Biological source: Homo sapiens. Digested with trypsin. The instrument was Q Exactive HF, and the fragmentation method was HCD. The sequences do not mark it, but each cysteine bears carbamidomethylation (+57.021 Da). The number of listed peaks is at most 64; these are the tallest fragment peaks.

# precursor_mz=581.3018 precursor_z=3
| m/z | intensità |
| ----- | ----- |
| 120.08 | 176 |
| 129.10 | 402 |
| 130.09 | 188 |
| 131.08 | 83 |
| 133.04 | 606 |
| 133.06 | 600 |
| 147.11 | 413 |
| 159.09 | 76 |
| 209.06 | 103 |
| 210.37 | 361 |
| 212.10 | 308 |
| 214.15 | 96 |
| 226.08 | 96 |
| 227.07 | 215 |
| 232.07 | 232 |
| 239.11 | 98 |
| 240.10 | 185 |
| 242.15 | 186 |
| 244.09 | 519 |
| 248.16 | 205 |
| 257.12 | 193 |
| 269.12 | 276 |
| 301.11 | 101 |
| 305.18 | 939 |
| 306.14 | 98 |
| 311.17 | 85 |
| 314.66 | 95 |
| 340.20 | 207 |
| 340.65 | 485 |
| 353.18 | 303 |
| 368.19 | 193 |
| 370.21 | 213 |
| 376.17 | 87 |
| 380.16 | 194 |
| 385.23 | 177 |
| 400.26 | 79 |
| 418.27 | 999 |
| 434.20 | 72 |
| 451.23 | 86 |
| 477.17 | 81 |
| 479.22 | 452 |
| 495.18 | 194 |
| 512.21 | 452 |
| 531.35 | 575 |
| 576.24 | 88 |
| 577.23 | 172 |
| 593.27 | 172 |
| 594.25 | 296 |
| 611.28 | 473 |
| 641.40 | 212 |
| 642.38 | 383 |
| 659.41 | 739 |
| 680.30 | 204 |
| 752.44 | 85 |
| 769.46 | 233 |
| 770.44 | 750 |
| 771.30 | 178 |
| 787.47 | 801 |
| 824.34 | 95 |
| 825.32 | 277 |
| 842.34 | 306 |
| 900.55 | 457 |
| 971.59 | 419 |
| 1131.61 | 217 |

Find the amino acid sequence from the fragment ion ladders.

For precursor m/z 581.3018 and charge 3+: neutral mass 1740.884 Da.

y ions read from the C-terminal end; the starting point is water plus a proton (19.018):
y1 147.11: +128.09 = K
y2 248.16: +101.05 = T
y3 305.18: +57.02 = G
y4 418.27: +113.09 = L/I
y5 531.35: +113.08 = L/I
y6 659.41: +128.06 = Q
y7 787.47: +128.06 = Q
y8 900.55: +113.08 = L/I
y9 971.59: +71.04 = A
y10 1131.61: +160.02 = C(+57.02)
Subtract the last y ion from the whole peptide (MH+): 610.28 = unidentified residues

b ladder from the N-terminus, baseline proton = 1.007:
b2 244.09: +243.08 = a gap that fits D + Q, or E + N, or G + W (order open)
b3 301.11: +57.02 = G
b5 512.21: +211.10 = a gap that fits N + P (order open)
b6 611.28: +99.07 = V
b7 771.30: +160.02 = C(+57.02)
b8 842.34: +71.04 = A

So far the sequence reads [243.08 Da]G[211.10 Da]VCALQQLLGTK, with masses in place of the unread parts. Read L as L or I.

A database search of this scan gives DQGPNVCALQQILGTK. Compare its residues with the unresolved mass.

243.08 Da is DQ, whose residues add up to 243.086.
211.10 Da is PN, whose residues add up to 211.096.
Its calculated mass is 1740.883 Da, and the precursor gives 1740.884.

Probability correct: 98%
Ion assignments: 129.10 -> y1-H2O, 130.09 -> y1-NH3, 133.04 -> immonium C(cam), 147.11 -> y1, 212.10 -> internal PN, 214.15 -> internal LQ-CO, 226.08 -> b2-H2O, 227.07 -> b2-NH3, 232.07 -> internal CA, 242.15 -> internal LQ, 244.09 -> b2, 248.16 -> y2, 257.12 -> internal QQ, 269.12 -> internal GPN, 301.11 -> b3, 305.18 -> y3, 311.17 -> internal PNV, 368.19 -> internal GPNV, 370.21 -> internal LQQ, 380.16 -> b4-H2O, 385.23 -> y7-H2O^2, 400.26 -> y4-H2O, 418.27 -> y4, 495.18 -> b5-NH3, 512.21 -> b5, 531.35 -> y5, 593.27 -> b6-H2O, 594.25 -> b6-NH3, 611.28 -> b6, 641.40 -> y6-H2O, 642.38 -> y6-NH3, 659.41 -> y6, 769.46 -> y7-H2O, 770.44 -> y7-NH3, 771.30 -> b7, 787.47 -> y7, 824.34 -> b8-H2O, 825.32 -> b8-NH3, 842.34 -> b8, 900.55 -> y8, 971.59 -> y9, 1131.61 -> y10